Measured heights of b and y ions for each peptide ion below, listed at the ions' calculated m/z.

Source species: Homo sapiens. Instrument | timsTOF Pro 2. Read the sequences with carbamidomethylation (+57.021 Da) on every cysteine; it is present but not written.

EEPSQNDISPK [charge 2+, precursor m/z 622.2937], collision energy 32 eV
244.166	335	y2
259.092	594	b2
331.198	797	y3
356.145	259	b3
444.282	482	y4
559.309	161	y5
571.236	154	b5
673.352	734	y6
801.410	985	y7
888.442	496	y8
985.495	999	y9

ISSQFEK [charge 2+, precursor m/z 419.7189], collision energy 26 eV
276.155	500	y2
423.224	262	y3
551.282	523	y4
638.314	238	y5
725.346	999	y6

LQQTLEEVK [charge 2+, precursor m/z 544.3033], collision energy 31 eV
242.150	597	b2
246.181	282	y2
370.208	478	b3
375.224	478	y3
504.266	261	y4
617.350	945	y5
718.398	315	y6
846.457	999	y7
974.515	521	y8

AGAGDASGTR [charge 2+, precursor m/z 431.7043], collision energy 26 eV
333.188	526	y3
420.220	386	y4
491.257	999	y5
606.284	228	y6
663.306	841	y7
734.343	543	y8
791.364	193	y9